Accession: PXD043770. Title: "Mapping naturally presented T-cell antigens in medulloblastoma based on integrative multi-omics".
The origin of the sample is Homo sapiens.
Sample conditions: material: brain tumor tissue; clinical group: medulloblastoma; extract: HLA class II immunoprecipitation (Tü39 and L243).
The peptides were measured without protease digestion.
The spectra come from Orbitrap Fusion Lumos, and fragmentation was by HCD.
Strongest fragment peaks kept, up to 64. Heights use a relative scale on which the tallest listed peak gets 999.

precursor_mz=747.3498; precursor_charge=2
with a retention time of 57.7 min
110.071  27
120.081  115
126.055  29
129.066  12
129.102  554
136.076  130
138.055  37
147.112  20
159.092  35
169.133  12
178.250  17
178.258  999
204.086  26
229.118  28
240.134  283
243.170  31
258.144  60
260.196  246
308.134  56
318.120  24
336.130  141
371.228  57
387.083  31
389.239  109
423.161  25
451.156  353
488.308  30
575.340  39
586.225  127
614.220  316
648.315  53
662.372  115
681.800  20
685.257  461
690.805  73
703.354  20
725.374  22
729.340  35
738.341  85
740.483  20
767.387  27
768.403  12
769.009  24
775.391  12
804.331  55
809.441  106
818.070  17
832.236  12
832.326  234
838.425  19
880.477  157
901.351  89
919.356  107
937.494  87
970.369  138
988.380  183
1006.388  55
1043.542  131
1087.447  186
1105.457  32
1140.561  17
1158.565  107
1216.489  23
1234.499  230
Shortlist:
* (pyro)-QSHDYAFSSVEKL (confidence 99%)
Mods: cyclisation to pyroglutamate on the N-terminus | Calculated monoisotopic mass: 1492.6834 Da | Explained intensity: 67% | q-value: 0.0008 | Source protein: Prenylcysteine oxidase 1 (PCYOX1, Q9UHG3) | Residues: 170-182 | Measured neutral mass: 1492.685 Da
Annotated peaks:
110.07 Imm-H
120.08 Imm-F
136.08 Imm-Y
229.12 int VE
240.13 int EK-H2O
243.17 y2-NH3
258.14 int EK
260.20 y2
308.13 a3
318.12 b3-H2O
336.13 b3
371.23 y3-H2O
389.24 y3
423.16 a4
451.16 b4
488.31 y4
575.34 y5
586.23 a5
614.22 b5
648.32 y11++
662.37 y6
681.80 b12++
685.26 b6
738.34 precursor-H2O++
804.33 a7
809.44 y7
832.33 b7
880.48 y8
901.35 b8-H2O
919.36 b8
988.38 b9-H2O
1006.39 b9
1043.54 y9
1087.45 b10-H2O
1105.46 b10
1140.56 y10-H2O
1158.57 y10
1216.49 b11-H2O
1234.50 b11